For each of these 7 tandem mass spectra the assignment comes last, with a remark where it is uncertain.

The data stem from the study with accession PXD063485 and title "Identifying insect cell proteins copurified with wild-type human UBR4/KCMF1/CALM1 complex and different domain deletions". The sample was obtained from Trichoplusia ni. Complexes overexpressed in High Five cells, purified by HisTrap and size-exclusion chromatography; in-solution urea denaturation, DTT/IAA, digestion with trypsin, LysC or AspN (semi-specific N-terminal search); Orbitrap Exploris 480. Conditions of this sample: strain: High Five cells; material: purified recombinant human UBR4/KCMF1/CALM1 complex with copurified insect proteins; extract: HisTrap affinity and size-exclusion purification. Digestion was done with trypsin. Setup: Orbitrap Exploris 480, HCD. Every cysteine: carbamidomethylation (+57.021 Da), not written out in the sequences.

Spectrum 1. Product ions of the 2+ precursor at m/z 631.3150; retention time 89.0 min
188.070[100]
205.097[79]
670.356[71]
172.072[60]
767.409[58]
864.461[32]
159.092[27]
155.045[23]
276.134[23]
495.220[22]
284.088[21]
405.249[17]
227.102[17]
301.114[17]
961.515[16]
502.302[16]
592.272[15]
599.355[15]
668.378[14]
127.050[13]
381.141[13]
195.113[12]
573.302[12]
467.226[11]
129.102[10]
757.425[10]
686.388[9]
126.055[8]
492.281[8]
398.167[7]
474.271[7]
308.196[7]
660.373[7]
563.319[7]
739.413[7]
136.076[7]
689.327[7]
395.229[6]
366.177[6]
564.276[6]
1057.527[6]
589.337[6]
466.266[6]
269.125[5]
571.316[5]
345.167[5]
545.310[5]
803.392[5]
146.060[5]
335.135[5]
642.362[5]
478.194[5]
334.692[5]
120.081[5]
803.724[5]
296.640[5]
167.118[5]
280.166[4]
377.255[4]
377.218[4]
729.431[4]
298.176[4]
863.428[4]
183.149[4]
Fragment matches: 573.30 is y5, 670.36 is y6 +P, 767.41 is y7 +P, 864.46 is y8 +P, 269.13 is b3 +[+43.0058]-GPA, 398.17 is b4 +E, 495.22 is b5 +P, 592.27 is b6 +P, 689.33 is b7 +P, 467.23 is a5, 564.28 is a6
Proposed peptides:
1. [+43.0058]-GPAEPPPAPTER: very low

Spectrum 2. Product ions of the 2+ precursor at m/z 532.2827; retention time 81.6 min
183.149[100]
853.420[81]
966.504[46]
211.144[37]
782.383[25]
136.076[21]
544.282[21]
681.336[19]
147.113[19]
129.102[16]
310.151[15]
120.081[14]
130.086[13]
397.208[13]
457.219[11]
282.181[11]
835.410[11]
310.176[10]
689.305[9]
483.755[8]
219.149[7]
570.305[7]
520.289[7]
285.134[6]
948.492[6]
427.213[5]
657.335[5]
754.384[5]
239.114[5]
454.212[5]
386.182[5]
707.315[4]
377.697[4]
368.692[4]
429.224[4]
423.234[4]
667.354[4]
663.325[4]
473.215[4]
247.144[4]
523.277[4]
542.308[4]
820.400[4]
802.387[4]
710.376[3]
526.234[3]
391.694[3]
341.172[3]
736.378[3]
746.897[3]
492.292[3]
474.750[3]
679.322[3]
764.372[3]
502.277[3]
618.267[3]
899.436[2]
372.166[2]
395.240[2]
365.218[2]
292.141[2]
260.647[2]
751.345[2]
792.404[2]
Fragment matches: 147.11 is y1 +K, 310.18 is y2 +Y, 397.21 is y3 +S, 681.34 is y5 +HF, 341.17 is y5^2, 782.38 is y6 +T, 391.69 is y6^2, 853.42 is y7 +A, 427.21 is y7^2, 966.50 is y8 +L, 483.76 is y8^2, 211.14 is b2 +PL, 282.18 is b3 +A, 520.29 is b5 +TH, 260.65 is b5^2, 667.35 is b6 +F, 754.38 is b7 +S, 377.70 is b7^2, 129.10 is y1-H2O, 130.09 is y1-NH3, 663.33 is y5-H2O, 764.37 is y6-H2O, 835.41 is y7-H2O, 948.49 is y8-H2O, 474.75 is y8-H2O^2, 365.22 is b4-H2O, 502.28 is b5-H2O, 736.38 is b7-H2O, 368.69 is b7-H2O^2, 899.44 is b8-H2O, 183.15 is a2, 492.29 is a5, 523.28 is precursor-H2O^2, 239.11 is int TH, 285.13 is int HF, 292.14 is int ATH-H2O, 310.15 is int ATH, 372.17 is int HFS, 386.18 is int THF, 423.23 is int LATH, 457.22 is int ATHF, 473.22 is int THFS, 120.08 is imm(F), 136.08 is imm(Y)
Proposed peptides:
1. PLATHFSYK: very high
Modified residues: none | Molecular formula: C51H74N12O13

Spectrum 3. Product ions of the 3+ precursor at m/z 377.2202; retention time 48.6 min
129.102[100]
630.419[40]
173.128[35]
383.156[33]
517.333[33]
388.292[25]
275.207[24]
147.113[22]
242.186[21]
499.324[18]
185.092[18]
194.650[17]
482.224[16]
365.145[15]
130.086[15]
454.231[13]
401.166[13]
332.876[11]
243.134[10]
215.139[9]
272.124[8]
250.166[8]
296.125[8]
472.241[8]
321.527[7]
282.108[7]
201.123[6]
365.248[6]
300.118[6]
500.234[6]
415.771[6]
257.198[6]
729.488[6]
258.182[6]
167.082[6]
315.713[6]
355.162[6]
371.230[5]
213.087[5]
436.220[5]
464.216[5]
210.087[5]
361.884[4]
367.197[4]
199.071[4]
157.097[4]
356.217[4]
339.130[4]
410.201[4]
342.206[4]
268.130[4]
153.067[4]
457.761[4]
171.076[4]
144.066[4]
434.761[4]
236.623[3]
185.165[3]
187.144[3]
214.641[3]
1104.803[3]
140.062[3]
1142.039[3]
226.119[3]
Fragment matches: 147.11 is y1 +K, 275.21 is y2 +K, 388.29 is y3 +L, 194.65 is y3^2, 517.33 is y4 +E, 630.42 is y5 +L, 315.71 is y5^2, 729.49 is y6 +V, 365.25 is y6^2, 415.77 is y7^2 +T, 199.07 is b2 +DT[-18.0106], 300.12 is b3 +T, 401.17 is b4 +T, 500.23 is b5 +V, 129.10 is y1-H2O, 130.09 is y1-NH3, 257.20 is y2-H2O, 258.18 is y2-NH3, 499.32 is y4-H2O, 250.17 is y4-H2O^2, 282.11 is b3-H2O, 383.16 is b4-H2O, 482.22 is b5-H2O, 171.08 is a2, 272.12 is a3, 472.24 is a5, 157.10 is int T[-18.0106]T-CO, 167.08 is int T[-18.0106]T-H2O, 173.13 is int TV-CO, 185.09 is int T[-18.0106]T, 201.12 is int TV, 215.14 is int LE-CO, 242.19 is int LK, 243.13 is int LE, 356.22 is int LEL, 371.23 is int ELK
Proposed peptides:
1. DT[-18.0106]TTVLELKK: low
2. D[-18.0106]TTTVLELKK: very low
3. DTT[-18.0106]TVLELKK: very low
The site of the modification is ambiguous.

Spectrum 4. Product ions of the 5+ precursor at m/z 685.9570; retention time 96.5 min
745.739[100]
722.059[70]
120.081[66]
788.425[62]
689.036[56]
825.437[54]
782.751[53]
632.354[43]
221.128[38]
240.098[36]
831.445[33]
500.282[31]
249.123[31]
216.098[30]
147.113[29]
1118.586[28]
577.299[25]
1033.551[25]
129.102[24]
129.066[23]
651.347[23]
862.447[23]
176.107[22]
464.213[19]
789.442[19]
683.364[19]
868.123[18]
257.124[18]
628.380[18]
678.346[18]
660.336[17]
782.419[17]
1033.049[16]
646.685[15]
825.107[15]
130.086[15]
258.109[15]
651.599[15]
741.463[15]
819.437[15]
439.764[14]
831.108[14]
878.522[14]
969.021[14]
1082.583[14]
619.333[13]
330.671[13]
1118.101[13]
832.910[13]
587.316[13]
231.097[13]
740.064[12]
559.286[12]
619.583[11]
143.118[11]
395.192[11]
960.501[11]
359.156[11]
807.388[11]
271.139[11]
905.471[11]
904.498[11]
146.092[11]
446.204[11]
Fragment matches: 147.11 is y1 +K, 500.28 is y5, 628.38 is y6 +K, 741.46 is y7 +L, 878.52 is y8 +H, 439.76 is y8^2, 904.50 is y16^2, 969.02 is y17^2 +E, 1033.05 is y18^2 +Q, 689.04 is y18^3, 1082.58 is y19^2 +V, 722.06 is y19^3, 1118.10 is y20^2 +A, 745.74 is y20^3, 788.43 is y21^3 +Q, 831.11 is y22^3 +Q, 249.12 is b2 +FT, 464.21 is b4 +SQ, 577.30 is b5 +L, 678.35 is b6 +T, 807.39 is b7 +E, 129.10 is y1-H2O, 130.09 is y1-NH3, 1118.59 is y10-NH3, 960.50 is y17-NH3^2, 446.20 is b4-H2O, 559.29 is b5-H2O, 660.34 is b6-H2O, 221.13 is a2, 216.10 is int SQ, 231.10 is int TE, 240.10 is int EQ-H2O, 257.12 is int QQ, 258.11 is int EQ, 359.16 is int TEQ, 120.08 is imm(F), 831.45 is y22^3+i, 1033.55 is y18^2+i
Proposed peptides:
1. FTSQLTEQQQAVQELARNFAQEHLKPNAAK: very high
Modified residues: none | Molecular formula: C149H237N45O48

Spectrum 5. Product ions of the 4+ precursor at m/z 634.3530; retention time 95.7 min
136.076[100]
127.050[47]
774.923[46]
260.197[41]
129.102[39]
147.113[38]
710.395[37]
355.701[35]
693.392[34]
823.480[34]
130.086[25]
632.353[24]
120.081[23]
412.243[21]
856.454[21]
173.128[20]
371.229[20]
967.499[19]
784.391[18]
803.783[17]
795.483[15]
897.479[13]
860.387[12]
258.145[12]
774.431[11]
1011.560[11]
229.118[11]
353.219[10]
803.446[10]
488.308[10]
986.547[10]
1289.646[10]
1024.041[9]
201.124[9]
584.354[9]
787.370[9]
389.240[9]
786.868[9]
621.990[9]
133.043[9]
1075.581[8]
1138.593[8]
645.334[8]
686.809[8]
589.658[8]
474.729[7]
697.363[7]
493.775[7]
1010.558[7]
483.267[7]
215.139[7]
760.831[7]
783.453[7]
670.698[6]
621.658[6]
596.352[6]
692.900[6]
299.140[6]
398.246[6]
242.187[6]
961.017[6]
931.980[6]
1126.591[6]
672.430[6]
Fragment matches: none
Proposed peptides: none found

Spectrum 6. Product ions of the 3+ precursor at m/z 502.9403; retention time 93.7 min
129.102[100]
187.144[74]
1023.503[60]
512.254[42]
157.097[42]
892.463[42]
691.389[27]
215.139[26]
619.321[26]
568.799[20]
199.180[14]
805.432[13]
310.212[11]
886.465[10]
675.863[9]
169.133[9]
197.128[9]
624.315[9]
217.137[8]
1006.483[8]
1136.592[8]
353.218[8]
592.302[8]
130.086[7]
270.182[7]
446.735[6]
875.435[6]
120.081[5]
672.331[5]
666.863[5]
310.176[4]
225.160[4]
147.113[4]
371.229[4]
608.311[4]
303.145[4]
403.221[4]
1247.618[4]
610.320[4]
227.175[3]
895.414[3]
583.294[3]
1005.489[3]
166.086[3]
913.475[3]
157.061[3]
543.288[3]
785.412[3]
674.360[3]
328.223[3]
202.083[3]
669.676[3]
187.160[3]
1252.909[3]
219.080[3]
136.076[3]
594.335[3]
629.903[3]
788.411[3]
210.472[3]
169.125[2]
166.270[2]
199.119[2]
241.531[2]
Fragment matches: 147.11 is y1 +K, 310.18 is y2 +Y, 594.34 is y4 +RQ, 691.39 is y5 +P, 805.43 is y6 +N, 403.22 is y6^2, 892.46 is y7 +S, 446.74 is y7^2, 1023.50 is y8 +M, 512.25 is y8^2, 1136.59 is y9 +I, 568.80 is y9^2, 619.32 is y10^2 +T, 675.86 is y11^2 +I, 157.10 is b1 +[+43.0058]-I, 270.18 is b2 +I, 371.23 is b3 +T, 913.48 is b8, 130.09 is y1-NH3, 674.36 is y5-NH3, 788.41 is y6-NH3, 875.44 is y7-NH3, 1005.49 is y8-H2O, 1006.48 is y8-NH3, 610.32 is y10-H2O^2, 666.86 is y11-H2O^2, 353.22 is b3-H2O, 129.10 is a1, 187.14 is int IT-CO, 197.13 is int IT-H2O, 202.08 is int SN, 215.14 is int IT, 219.08 is int MS, 310.21 is int ITI-H2O, 328.22 is int ITI, 136.08 is imm(Y)
Proposed peptides:
1. [+43.0058]-IITIMSNPRQYK: high
Modified residues: carbamylation on the N-terminus | Molecular formula: C66H111N19O19S

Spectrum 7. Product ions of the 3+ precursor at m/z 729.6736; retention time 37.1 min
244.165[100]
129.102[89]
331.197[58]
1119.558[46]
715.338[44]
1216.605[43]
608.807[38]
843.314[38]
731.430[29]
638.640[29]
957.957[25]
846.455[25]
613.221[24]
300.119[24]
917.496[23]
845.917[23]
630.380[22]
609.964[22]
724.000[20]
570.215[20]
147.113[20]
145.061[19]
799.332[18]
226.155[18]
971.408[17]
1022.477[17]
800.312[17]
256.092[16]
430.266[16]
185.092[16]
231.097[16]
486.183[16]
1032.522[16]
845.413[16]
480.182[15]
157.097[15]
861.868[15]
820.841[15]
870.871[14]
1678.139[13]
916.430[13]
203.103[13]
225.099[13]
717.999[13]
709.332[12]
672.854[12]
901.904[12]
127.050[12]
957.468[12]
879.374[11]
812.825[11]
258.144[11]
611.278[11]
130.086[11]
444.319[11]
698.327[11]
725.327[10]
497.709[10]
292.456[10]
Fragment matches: 147.11 is y1 +K, 244.17 is y2 +P, 331.20 is y3 +S, 430.27 is y4 +V, 630.38 is y6 +TV, 731.43 is y7 +T, 846.46 is y8 +D, 917.50 is y9 +A, 1032.52 is y10 +D, 1119.56 is y11 +S, 1216.61 is y12 +P, 608.81 is y12^2, 672.85 is y13^2 +K, 845.41 is y16^2 +DTE, 638.64 is y18^3 +SH, 145.06 is b1 +[+43.0058]-T, 613.22 is b5, 843.31 is b7 +TE, 971.41 is b8 +K, 879.37 is b16^2, 129.10 is y1-H2O, 130.09 is y1-NH3, 226.16 is y2-H2O, 157.10 is y3-H2O^2, 256.09 is b2-H2O, 480.18 is b4-H2O, 820.84 is b15-H2O^2, 870.87 is b16-NH3^2, 724.00 is precursor-NH3^3, 185.09 is int PS, 203.10 is int TT, 225.10 is int SH, 231.10 is int TE, 258.14 is int EK, 300.12 is int PSD, 486.18 is int PSDAD, 845.92 is y16^2+i
Proposed peptides:
1. [+43.0058]-TESHDTEKPSDADTTVVSPK: high
Modified residues: carbamylation on the N-terminus | Molecular formula: C89H143N25O39